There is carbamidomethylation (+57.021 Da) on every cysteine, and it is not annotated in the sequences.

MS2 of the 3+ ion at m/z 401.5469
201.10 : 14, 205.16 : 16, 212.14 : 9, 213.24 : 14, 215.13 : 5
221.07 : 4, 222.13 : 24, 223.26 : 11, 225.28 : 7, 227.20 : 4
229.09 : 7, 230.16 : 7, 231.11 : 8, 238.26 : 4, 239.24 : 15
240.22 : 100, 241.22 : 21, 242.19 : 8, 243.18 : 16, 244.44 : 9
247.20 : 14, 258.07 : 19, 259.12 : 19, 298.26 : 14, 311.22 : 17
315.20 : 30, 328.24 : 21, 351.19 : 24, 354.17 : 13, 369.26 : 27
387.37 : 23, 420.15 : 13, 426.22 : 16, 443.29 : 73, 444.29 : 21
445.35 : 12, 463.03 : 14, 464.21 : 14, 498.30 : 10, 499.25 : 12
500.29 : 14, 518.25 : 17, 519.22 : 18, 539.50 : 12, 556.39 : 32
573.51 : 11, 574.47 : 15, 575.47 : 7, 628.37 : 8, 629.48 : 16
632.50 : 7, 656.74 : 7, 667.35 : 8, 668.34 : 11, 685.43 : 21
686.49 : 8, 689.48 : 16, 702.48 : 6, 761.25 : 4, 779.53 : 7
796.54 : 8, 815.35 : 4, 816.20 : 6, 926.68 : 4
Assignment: QNSIIEELEK [very likely]
Chemical formula: C51H87N13O20; Source protein: Angiopoietin-2 (ANGPT2, O15123); Taxon: Homo sapiens; Neutral mass: 1201.619 Da; Residues the ladder does not order: Q1-N2, S3-I4, E7-K10
Peak assignments: [(215.13, "a2"), (243.18, "b2"), (315.20, "y5-H2O++"), (426.22, "b4-NH3"), (443.29, "b4"), (444.29, "b4 isotope"), (500.29, "y4-H2O"), (518.25, "y4"), (556.39, "b5"), (667.35, "b6-H2O"), (685.43, "b6"), (686.49, "b6 isotope"), (796.54, "b7-H2O")]

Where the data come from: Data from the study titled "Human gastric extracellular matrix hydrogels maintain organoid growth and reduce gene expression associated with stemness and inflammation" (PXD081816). The sample originates from Homo sapiens. Experimental condition: clinical group: normal; extract: chloroform/methanol precipitated protein, tryptic digest. Protease for the digest: trypsin. Instrument for these spectra: Orbitrap Eclipse. Fragment tolerance: 0.5 m/z.